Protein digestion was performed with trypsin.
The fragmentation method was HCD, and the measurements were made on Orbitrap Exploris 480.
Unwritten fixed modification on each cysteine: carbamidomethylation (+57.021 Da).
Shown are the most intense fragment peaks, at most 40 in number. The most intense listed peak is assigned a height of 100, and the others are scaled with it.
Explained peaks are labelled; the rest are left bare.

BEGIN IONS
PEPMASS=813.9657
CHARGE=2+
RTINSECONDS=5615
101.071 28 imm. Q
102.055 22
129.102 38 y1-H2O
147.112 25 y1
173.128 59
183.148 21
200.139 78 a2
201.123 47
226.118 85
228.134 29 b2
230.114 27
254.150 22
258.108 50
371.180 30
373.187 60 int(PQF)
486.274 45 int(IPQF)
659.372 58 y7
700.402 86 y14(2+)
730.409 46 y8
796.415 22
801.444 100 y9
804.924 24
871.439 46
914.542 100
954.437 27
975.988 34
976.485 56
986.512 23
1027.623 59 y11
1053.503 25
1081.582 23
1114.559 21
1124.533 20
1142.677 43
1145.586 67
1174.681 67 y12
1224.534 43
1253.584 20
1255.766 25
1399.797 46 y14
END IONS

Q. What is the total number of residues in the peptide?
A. The peptide is 16 residues long.

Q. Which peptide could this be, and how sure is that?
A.
1) NIPQFLIAAPTSGIGK (99%)

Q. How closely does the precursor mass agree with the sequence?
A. Using the theoretical m/z of 813.9643, one obtains an error of +1.7 ppm.

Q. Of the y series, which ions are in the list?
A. y1, y7, y8, y9, y11, y12 and y14.

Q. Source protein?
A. Cobyrinate a,c-diamide synthase (DWX27_09440, A0A415AQB7, Bacteroides intestinalis), residues 4 to 19 (not unique: other genes encoding it, 1).